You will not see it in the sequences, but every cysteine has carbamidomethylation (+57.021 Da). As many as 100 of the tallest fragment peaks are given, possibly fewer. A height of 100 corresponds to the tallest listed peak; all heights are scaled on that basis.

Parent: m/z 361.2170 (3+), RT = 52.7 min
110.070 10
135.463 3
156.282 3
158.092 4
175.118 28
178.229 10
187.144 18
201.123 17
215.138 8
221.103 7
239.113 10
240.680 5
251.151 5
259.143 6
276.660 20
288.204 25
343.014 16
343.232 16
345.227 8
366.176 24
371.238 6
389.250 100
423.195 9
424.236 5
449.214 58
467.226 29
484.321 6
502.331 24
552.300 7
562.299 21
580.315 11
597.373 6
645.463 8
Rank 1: DLHTILTLR
Confidence: firm, 99%
Alternative assignments: none found
Elemental formula: C48H84N14O14; Precursor error: +0.0 ppm; Bond coverage: 6 of 8; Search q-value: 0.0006; Taxon: Drosophila melanogaster; Precursor neutral mass: 1080.629 Da
Peak identities:
imm(H)	110.070
y1-NH3	158.092
y1	175.118
int(TI-CO)	187.144
a2	201.123
int(TI)	215.138
int(HT-H2O)	221.103
int(HT)	239.113
int(LH)	251.151
y2	288.204
b3	366.176
y3-H2O	371.238
y3	389.250
b4-H2O	449.214
b4	467.226
y4-H2O	484.321
y4	502.331
b5-H2O	562.299
b5	580.315

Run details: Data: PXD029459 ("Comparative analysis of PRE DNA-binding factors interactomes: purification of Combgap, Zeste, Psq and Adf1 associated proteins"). Sample: Drosophila melanogaster. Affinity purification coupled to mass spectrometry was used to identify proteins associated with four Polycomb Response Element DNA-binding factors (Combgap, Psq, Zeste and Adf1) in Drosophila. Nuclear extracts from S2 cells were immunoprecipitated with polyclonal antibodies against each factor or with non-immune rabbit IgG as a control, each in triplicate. Recorded for this sample: strain: S2 cells; material: nuclear extract; extract: immunoprecipitation eluate. Cleavage enzyme: trypsin. Spectrometer: Orbitrap Fusion Lumos.